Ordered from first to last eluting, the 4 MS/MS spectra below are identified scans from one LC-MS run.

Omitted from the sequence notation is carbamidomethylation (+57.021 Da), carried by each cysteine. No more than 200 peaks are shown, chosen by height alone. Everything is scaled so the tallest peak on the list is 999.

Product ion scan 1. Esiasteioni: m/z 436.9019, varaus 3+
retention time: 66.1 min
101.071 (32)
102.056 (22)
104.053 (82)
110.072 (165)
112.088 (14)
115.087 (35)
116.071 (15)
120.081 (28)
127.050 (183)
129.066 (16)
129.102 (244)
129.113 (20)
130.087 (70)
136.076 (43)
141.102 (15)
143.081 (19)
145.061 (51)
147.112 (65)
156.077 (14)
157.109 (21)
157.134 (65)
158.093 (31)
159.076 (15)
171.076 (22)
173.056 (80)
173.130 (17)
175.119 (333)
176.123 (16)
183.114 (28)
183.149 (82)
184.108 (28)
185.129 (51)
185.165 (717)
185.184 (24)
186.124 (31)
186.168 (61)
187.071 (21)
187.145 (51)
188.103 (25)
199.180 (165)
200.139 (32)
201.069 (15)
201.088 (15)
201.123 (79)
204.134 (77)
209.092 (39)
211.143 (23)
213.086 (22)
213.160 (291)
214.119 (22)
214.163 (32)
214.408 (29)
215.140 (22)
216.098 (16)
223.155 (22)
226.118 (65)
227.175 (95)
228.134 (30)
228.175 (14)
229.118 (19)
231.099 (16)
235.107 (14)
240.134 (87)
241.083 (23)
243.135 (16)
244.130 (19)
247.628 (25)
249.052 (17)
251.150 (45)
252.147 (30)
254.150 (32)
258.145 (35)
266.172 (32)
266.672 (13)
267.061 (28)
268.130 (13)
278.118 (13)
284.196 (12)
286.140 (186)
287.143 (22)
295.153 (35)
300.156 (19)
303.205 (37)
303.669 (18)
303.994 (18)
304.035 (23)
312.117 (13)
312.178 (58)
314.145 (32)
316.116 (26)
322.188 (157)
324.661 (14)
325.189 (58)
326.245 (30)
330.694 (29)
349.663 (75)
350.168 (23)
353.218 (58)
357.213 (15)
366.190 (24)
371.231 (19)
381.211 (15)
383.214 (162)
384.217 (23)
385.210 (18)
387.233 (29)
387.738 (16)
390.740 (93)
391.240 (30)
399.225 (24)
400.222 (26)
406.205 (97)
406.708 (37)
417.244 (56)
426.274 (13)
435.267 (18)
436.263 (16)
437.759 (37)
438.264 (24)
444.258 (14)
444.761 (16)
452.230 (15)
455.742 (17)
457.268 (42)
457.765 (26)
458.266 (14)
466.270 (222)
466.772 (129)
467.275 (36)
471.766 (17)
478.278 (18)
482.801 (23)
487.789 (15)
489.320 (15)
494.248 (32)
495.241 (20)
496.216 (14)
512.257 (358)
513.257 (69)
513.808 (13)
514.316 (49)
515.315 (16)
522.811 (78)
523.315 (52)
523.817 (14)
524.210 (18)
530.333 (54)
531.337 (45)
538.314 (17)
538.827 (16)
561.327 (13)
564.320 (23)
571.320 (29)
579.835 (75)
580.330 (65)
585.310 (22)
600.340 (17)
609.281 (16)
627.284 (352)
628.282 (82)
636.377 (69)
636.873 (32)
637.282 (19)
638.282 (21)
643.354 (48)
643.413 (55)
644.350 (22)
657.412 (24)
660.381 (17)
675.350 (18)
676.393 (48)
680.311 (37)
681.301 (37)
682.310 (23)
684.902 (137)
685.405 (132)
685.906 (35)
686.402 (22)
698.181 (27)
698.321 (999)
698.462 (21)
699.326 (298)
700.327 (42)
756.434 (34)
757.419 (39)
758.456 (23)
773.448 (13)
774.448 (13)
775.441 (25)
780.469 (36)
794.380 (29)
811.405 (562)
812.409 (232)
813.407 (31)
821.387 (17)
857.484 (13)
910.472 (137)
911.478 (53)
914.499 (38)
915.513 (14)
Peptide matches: {"GDIIVIADEAHR": "99%"}
Error: +0.4 ppm
Intensity explained: 57%
Explained peaks: y1+ = 175.119 | y2+ = 312.178 | y3+ = 383.214 | y4+ = 512.257 | y5+ = 627.284 | y5++ = 314.145 | y6+ = 698.321 | y6++ = 349.663 | y7+ = 811.405 | y7++ = 406.205 | y8+ = 910.472 | y8++ = 455.742 | b2+ = 173.056 | b3+ = 286.140 | b4+ = 399.225 | y1-H2O+ = 157.109 | y1-NH3+ = 158.093 | y2-NH3+ = 295.153 | y3-NH3+ = 366.190 | y4-H2O+ = 494.248 | y4-H2O++ = 247.628 | y6-H2O+ = 680.311 | y6-NH3+ = 681.301 | y7-NH3+ = 794.380 | b3-H2O+ = 268.130 | b4-H2O+ = 381.211 | a2+ = 145.061 | a3+ = 258.145 | a4+ = 371.231 | internal IA-CO = 157.134 | internal AD-CO = 159.076 | internal IA = 185.129 | internal IV-CO = 185.165 | internal AD = 187.071 | internal II-CO = 199.180 | internal EA = 201.088 | internal DI-CO = 201.123 | internal IV = 213.160 | internal II = 227.175 | internal DI = 229.118 | internal VIA = 284.196 | internal IAD = 300.156 | internal ADE = 316.116 | internal IIV = 326.245 | Imm-E = 102.056 | Imm-H = 110.072 | Imm-R-NH3 = 112.088 | Imm-R = 129.113 | y1+ 13C = 176.123 | internal IV-CO 13C = 186.168 | internal IV 13C = 214.163 | b3+ 13C = 287.143 | y6++ 13C = 350.168 | y3+ 13C = 384.217 | y7++ 13C = 406.708 | y4+ 13C = 513.257 | y5+ 13C = 628.282 | y6-NH3+ 13C = 682.310 | y6+ 13C = 699.326 | y6+ 13C2 = 700.327 | y7+ 13C = 812.409 | y7+ 13C2 = 813.407 | y8+ 13C = 911.478

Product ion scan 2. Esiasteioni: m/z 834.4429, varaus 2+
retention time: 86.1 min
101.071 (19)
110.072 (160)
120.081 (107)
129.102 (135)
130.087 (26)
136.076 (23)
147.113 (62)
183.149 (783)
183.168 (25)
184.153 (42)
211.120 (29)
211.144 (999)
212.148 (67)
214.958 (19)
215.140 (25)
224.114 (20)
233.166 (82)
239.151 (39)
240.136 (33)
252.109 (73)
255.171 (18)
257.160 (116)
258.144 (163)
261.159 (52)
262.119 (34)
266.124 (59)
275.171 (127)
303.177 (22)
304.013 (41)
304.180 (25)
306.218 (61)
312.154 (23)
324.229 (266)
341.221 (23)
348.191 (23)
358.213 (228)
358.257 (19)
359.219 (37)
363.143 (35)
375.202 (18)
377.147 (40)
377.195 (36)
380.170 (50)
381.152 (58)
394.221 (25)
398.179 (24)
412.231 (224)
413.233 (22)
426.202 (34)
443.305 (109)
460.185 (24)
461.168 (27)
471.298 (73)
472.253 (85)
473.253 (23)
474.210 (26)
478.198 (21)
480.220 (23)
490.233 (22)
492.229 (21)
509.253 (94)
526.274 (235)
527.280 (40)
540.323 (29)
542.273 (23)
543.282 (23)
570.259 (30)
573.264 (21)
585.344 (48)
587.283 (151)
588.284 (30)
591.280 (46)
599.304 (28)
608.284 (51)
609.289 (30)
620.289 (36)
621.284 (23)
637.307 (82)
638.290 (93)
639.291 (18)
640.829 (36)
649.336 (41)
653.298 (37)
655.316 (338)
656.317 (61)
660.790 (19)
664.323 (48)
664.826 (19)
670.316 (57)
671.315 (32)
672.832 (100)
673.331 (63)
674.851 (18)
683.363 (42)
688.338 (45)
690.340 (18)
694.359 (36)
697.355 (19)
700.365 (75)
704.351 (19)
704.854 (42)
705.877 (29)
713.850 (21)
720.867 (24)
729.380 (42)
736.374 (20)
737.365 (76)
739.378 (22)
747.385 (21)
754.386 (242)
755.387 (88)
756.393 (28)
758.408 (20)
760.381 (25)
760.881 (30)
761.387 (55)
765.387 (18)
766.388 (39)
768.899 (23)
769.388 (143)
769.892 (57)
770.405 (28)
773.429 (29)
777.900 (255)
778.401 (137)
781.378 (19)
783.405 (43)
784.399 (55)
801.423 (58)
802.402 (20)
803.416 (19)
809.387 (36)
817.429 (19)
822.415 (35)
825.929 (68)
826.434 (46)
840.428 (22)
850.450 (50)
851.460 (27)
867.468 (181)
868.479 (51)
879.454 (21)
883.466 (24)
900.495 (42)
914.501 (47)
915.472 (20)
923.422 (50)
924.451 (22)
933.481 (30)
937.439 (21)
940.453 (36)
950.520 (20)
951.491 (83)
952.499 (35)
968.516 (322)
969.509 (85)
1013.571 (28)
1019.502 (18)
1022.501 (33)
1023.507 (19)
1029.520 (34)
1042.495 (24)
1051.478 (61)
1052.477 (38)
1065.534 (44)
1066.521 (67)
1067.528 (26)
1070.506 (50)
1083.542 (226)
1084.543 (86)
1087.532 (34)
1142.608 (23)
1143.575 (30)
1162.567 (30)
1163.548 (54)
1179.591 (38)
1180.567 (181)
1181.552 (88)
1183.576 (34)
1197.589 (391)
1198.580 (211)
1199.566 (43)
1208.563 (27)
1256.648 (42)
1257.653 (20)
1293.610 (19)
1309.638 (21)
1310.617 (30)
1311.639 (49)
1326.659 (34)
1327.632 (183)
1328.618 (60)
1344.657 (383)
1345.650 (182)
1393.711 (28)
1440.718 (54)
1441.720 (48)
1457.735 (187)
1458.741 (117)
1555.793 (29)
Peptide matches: {"LPLFNDTLVENHQK": "99%"}
Error: +2.0 ppm
Intensity explained: 75%
Explained peaks: y1+ = 147.113 | y2+ = 275.171 | y3+ = 412.231 | y4+ = 526.274 | y5+ = 655.316 | y6+ = 754.386 | y7+ = 867.468 | y8+ = 968.516 | y9+ = 1083.542 | y9++ = 542.273 | y10+ = 1197.589 | y11+ = 1344.657 | y11++ = 672.832 | y12+ = 1457.735 | y12++ = 729.380 | y13++ = 777.900 | b2+ = 211.144 | b3+ = 324.229 | b4+ = 471.298 | b5+ = 585.344 | b6+ = 700.365 | b8+ = 914.501 | b9+ = 1013.571 | b10+ = 1142.608 | b11+ = 1256.648 | b12+ = 1393.711 | b12++ = 697.355 | b13++ = 761.387 | y1-H2O+ = 129.102 | y1-NH3+ = 130.087 | y2-H2O+ = 257.160 | y2-NH3+ = 258.144 | y3-H2O+ = 394.221 | y5-H2O+ = 637.307 | y5-NH3+ = 638.290 | y6-H2O+ = 736.374 | y6-NH3+ = 737.365 | y7-NH3+ = 850.450 | y8-NH3+ = 951.491 | y9-H2O+ = 1065.534 | y9-NH3+ = 1066.521 | y10-NH3+ = 1180.567 | y11-NH3+ = 1327.632 | y11-NH3++ = 664.323 | y12-NH3+ = 1440.718 | y12-NH3++ = 720.867 | y13-H2O++ = 768.899 | y13-NH3++ = 769.388 | b3-H2O+ = 306.218 | b7-H2O+ = 783.405 | a2+ = 183.149 | a4+ = 443.305 | p-NH3++ = 825.929 | internal TL = 215.140 | internal NH-CO = 224.114 | internal LF-CO = 233.166 | internal NH = 252.109 | internal LF = 261.159 | internal FN = 262.119 | internal HQ = 266.124 | internal PLF = 358.213 | internal ENH-H2O = 363.143 | internal LFN = 375.202 | internal FND = 377.147 | internal NHQ = 380.170 | internal ENH = 381.152 | internal PLFN = 472.253 | internal VENH = 480.220 | internal LFND = 490.233 | internal PLFND = 587.283 | Imm-Q = 101.071 | Imm-H = 110.072 | Imm-F = 120.081 | a2+ 13C = 184.153 | b2+ 13C = 212.148 | internal PLF 13C = 359.219 | y3+ 13C = 413.233 | internal PLFN 13C = 473.253 | y4+ 13C = 527.280 | internal PLFND 13C = 588.284 | y5-NH3+ 13C = 639.291 | y5+ 13C = 656.317 | y11-NH3++ 13C = 664.826 | y11++ 13C = 673.331 | y6+ 13C = 755.387 | y6+ 13C2 = 756.393 | y13-NH3++ 13C = 769.892 | y13++ 13C = 778.401 | p-NH3++ 13C = 826.434 | y7-NH3+ 13C = 851.460 | y7+ 13C = 868.479 | y8-NH3+ 13C = 952.499 | y9-NH3+ 13C = 1067.528 | y9+ 13C = 1084.543 | b11+ 13C = 1257.653 | y11+ 13C = 1345.650 | y12-NH3+ 13C = 1441.720 | y12+ 13C = 1458.741

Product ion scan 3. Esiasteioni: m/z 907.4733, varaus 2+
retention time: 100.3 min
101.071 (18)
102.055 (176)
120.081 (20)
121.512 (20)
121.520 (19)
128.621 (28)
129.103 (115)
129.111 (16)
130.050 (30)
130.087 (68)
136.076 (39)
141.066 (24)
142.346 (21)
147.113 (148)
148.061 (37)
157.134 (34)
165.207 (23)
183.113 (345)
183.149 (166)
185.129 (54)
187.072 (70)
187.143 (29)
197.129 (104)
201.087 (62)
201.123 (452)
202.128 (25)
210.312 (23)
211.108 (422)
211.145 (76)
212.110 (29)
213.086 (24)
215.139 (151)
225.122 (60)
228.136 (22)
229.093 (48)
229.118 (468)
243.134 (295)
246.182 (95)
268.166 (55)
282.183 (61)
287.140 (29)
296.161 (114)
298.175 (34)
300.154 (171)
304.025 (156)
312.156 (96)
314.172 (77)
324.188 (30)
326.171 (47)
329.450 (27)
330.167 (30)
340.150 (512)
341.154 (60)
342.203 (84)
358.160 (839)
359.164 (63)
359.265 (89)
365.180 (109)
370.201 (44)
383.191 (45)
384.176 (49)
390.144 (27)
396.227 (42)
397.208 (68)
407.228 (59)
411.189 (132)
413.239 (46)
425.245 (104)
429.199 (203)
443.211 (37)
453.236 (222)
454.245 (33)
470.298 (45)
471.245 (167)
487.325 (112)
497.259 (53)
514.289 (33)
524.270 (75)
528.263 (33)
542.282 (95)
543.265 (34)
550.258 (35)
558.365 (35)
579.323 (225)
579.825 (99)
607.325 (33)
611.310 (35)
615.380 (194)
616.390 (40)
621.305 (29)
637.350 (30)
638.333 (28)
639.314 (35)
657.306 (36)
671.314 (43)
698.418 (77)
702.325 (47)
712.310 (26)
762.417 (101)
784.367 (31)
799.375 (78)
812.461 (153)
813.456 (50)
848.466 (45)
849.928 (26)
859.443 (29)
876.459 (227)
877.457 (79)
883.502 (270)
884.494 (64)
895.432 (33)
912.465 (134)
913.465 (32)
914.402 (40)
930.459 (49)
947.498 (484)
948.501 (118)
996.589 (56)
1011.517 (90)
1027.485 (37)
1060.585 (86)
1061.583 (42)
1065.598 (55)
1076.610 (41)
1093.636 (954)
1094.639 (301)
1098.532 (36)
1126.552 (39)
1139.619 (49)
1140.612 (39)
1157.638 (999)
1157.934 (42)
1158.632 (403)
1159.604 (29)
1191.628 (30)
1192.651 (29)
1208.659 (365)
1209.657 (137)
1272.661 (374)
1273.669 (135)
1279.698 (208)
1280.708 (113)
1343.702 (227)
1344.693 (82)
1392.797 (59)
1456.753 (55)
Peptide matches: {"EVELADPIANM[Oxidation]GAQLVK": "99%"}
Error: +1.6 ppm
Intensity explained: 78%
Explained peaks: y1+ = 147.113 | y2+ = 246.182 | y3+ = 359.265 | y4+ = 487.325 | y5+ = 558.365 | y6+ = 615.380 | y7+ = 762.417 | y8+ = 876.459 | y9+ = 947.498 | y10+ = 1060.585 | y11+ = 1157.638 | y11++ = 579.323 | y12+ = 1272.661 | y13+ = 1343.702 | b2+ = 229.118 | b3+ = 358.160 | b4+ = 471.245 | b5+ = 542.282 | b6+ = 657.306 | y1-H2O+ = 129.103 | y1-NH3+ = 130.087 | y4-NH3+ = 470.298 | y7-CH4SO+ = 698.418 | y8-CH4SO+ = 812.461 | y8-NH3+ = 859.443 | y9-CH4SO+ = 883.502 | y9-NH3+ = 930.459 | y10-CH4SO+ = 996.589 | y11-CH4SO+ = 1093.636 | y12-CH4SO+ = 1208.659 | y13-CH4SO+ = 1279.698 | b2-H2O+ = 211.108 | b3-H2O+ = 340.150 | b4-H2O+ = 453.236 | b5-H2O+ = 524.270 | a1+ = 102.055 | a2+ = 201.123 | a3+ = 330.167 | a5+ = 514.289 | internal LA-CO = 157.134 | internal PI-CO = 183.149 | internal LA = 185.129 | internal AD = 187.072 | internal PI = 211.145 | internal DP = 213.086 | internal EL-CO = 215.139 | internal EL-H2O = 225.122 | internal EL = 243.134 | internal PIA = 282.183 | internal ELA-H2O = 296.161 | internal LAD = 300.154 | internal ELA = 314.172 | internal DPI = 326.171 | internal VEL = 342.203 | internal ANM[Oxidation]G = 390.144 | internal PIAN = 396.227 | internal LADP = 397.208 | internal VELA = 413.239 | internal ELAD = 429.199 | Imm-Q = 101.071 | a2+ 13C = 202.128 | b2-H2O+ 13C = 212.110 | b3-H2O+ 13C = 341.154 | b3+ 13C = 359.164 | y11++ 13C = 579.825 | y8+ 13C = 877.457 | y9+ 13C = 948.501 | y10+ 13C = 1061.583 | y11-CH4SO+ 13C = 1094.639 | y11+ 13C = 1158.632 | y12-CH4SO+ 13C = 1209.657 | y12+ 13C = 1273.669 | y13-CH4SO+ 13C = 1280.708

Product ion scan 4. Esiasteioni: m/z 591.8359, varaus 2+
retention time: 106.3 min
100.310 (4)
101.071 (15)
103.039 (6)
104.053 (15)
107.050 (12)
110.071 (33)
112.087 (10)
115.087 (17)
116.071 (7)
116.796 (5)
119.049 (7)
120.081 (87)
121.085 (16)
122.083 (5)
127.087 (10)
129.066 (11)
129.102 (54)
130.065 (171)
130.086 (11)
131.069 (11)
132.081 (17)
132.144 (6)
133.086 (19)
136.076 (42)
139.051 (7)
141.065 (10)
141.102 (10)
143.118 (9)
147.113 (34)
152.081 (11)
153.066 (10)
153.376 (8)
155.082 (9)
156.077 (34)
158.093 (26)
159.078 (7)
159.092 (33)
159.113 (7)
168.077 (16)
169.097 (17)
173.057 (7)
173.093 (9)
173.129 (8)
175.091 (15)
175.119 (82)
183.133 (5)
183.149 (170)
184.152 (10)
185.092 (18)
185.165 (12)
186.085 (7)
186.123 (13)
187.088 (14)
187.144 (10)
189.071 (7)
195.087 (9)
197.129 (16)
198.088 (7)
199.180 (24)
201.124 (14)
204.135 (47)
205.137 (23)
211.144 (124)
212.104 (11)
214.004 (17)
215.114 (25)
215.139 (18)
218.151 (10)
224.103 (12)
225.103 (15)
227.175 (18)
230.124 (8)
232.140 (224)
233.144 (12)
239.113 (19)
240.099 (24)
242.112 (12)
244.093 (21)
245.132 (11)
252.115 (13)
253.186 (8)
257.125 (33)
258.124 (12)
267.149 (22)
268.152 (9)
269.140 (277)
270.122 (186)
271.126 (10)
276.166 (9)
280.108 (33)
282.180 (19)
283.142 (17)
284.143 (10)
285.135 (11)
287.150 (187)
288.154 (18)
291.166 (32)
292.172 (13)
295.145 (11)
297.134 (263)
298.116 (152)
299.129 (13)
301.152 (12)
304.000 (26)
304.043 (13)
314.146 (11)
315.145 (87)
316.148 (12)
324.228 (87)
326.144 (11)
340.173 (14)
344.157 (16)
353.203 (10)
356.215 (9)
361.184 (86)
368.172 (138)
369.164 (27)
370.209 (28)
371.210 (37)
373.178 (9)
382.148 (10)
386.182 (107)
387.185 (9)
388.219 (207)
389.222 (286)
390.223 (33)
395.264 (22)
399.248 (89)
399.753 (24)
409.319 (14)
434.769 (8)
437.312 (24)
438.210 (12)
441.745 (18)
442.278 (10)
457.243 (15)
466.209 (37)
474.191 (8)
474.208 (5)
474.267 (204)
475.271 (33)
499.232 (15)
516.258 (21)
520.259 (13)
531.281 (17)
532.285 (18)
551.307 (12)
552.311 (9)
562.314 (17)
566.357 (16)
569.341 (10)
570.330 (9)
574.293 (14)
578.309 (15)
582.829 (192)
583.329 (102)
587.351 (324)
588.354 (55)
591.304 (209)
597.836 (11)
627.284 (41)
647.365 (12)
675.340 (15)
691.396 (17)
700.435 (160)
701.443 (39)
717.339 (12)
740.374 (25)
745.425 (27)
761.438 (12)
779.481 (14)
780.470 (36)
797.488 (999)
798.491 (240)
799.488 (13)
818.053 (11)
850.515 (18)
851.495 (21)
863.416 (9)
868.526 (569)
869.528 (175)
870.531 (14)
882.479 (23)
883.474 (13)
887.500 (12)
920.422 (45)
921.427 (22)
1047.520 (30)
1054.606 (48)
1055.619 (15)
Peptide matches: {"QWAPLLLEGR": "99%"}
Error: +1.3 ppm
Intensity explained: 62%
Explained peaks: y1+ = 175.119 | y2+ = 232.140 | y3+ = 361.184 | y4+ = 474.267 | y5+ = 587.351 | y6+ = 700.435 | y7+ = 797.488 | y7++ = 399.248 | y8+ = 868.526 | y8++ = 434.769 | y9+ = 1054.606 | b2+ = 315.145 | b3+ = 386.182 | y1-NH3+ = 158.093 | y2-NH3+ = 215.114 | y3-NH3+ = 344.157 | y4-NH3+ = 457.243 | y5-H2O+ = 569.341 | y5-NH3+ = 570.330 | y7-H2O+ = 779.481 | y8-H2O+ = 850.515 | y8-NH3+ = 851.495 | b2-H2O+ = 297.134 | b2-NH3+ = 298.116 | b3-H2O+ = 368.172 | b4-NH3+ = 466.209 | b5-H2O+ = 578.309 | b6-H2O+ = 691.396 | a1+ = 101.071 | a2+ = 287.150 | p-H2O++ = 582.829 | internal AP-CO = 141.102 | internal AP = 169.097 | internal PL-CO = 183.149 | internal LL-CO = 199.180 | internal PL = 211.144 | internal LL = 227.175 | internal WA = 258.124 | internal APL = 282.180 | internal PLL = 324.228 | internal APLL = 395.264 | internal PLLL = 437.312 | internal PLLLE = 566.357 | Imm-R-NH3 = 112.087 | Imm-W = 159.092 | internal PL-CO 13C = 184.152 | y2+ 13C = 233.144 | a2+ 13C = 288.154 | b2+ 13C = 316.148 | b3+ 13C = 387.185 | y7++ 13C = 399.753 | y4+ 13C = 475.271 | p-H2O++ 13C = 583.329 | y5+ 13C = 588.354 | y6+ 13C = 701.443 | y7+ 13C = 798.491 | y7+ 13C2 = 799.488 | y8+ 13C = 869.528 | y8+ 13C2 = 870.531

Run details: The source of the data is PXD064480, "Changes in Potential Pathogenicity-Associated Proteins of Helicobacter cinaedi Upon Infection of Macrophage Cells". Sampled organism(s): Helicobacter cinaedi CCUG 18818 = ATCC BAA-847. The sample: strain: ATCC BAA-847. Digested with trypsin. The spectra were recorded on Q Exactive HF.